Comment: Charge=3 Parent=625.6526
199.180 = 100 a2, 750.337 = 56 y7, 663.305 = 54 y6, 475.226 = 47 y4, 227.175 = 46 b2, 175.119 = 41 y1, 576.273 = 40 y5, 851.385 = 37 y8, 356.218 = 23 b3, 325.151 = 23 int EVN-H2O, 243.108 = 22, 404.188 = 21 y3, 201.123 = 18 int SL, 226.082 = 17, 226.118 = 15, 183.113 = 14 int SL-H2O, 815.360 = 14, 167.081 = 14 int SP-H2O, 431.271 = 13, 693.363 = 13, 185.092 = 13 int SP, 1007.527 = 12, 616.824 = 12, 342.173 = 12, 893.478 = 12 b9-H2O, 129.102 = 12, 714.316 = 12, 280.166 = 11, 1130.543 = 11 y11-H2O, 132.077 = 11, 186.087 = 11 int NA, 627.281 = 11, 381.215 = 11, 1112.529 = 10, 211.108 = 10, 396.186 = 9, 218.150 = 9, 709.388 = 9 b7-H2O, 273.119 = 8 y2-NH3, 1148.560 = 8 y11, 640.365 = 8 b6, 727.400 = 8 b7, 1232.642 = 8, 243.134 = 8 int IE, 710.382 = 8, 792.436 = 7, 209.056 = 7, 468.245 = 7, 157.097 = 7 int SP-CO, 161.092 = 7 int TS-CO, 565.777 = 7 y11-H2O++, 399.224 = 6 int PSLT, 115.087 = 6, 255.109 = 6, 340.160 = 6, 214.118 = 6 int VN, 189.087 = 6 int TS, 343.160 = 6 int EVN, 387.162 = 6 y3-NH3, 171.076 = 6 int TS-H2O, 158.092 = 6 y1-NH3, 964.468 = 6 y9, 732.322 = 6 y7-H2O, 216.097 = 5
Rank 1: LIEVNASPSLTSSTANDR
How sure: 99%
Mods: none
Calculated monoisotopic mass: 1873.9381 Da
Error: -1.2 ppm
Matched intensity: 70%
Cleavages seen: 12 of 17
Protein: Polyglutamylase complex subunit TTLL1 (TTLL1, O95922)
Taxon: Homo sapiens
Measured neutral mass: 1873.936 Da

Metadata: Derived from Homo sapiens. MS2 fragmentation method: HCD.